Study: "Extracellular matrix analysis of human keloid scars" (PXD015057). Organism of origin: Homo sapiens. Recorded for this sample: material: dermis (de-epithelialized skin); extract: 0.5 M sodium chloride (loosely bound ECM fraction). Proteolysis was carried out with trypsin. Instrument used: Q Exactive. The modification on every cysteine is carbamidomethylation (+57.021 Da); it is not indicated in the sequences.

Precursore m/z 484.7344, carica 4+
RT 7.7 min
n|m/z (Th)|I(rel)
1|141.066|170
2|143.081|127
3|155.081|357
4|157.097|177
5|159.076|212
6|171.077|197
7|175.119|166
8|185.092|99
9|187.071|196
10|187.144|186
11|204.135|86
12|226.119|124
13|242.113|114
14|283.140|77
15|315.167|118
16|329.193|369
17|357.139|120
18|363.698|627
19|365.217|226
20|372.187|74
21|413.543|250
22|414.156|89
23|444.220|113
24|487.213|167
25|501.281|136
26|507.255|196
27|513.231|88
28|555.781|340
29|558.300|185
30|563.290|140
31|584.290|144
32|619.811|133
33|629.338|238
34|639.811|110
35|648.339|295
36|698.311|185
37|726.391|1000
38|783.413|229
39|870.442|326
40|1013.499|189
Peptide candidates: no reliable match